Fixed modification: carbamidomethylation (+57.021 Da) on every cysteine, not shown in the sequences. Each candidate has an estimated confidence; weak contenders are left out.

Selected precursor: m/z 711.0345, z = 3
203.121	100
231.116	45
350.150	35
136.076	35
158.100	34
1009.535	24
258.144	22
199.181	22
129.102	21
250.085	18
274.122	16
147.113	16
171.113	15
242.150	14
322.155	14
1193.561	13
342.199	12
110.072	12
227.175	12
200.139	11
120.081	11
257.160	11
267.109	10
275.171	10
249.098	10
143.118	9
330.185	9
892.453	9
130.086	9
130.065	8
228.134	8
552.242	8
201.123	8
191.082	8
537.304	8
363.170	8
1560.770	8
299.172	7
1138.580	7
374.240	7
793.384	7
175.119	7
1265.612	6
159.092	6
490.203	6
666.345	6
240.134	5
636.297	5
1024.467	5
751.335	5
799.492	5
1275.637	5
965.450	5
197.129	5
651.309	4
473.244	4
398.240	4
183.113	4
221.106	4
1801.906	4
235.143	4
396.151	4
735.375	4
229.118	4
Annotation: 147.11 -> y1, 275.17 -> y2, 374.24 -> y3, 537.30 -> y4, 666.35 -> y5, 1009.54 -> y8, 1138.58 -> y9, 1275.64 -> y10, 1560.77 -> y13, 1801.91 -> y16, 231.12 -> b2, 330.19 -> b3, 129.10 -> y1-H2O, 130.09 -> y1-NH3, 257.16 -> y2-H2O, 258.14 -> y2-NH3, 892.45 -> y16-H2O++, 203.12 -> a2, 143.12 -> internal VA-CO, 171.11 -> internal VA, 200.14 -> internal VQ-CO, 201.12 -> internal VE-CO, 228.13 -> internal VQ, 229.12 -> internal VE, 242.15 -> internal VAA, 249.10 -> internal EH-H2O, 267.11 -> internal EH, 299.17 -> internal AAVG, 396.15 -> internal EHE, 473.24 -> internal EPFV, 636.30 -> internal PFVEY, 735.38 -> internal PFVEYV, 110.07 -> imm(H), 120.08 -> imm(F), 136.08 -> imm(Y)
Best match: MVVAAVGVEHEPFVEYVQK [very high]
Calculated mass: 2130.0820 Da | Bond coverage: 11 of 18 | Neutral mass: 2130.082 Da

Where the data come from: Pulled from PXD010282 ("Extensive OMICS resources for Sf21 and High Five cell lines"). Species listed for the study: Spodoptera frugiperda and Trichoplusia ni. Experimental condition: strain: Sf21; material: cells; extract: tryptic peptides, high pH reversed-phase prefractionated; method: MaxQuant Andromeda peak list, HCD FTMS. Protein cleavage by trypsin. Fragment m/z values are singly charged equivalents where a charge could be assigned, and as recorded otherwise.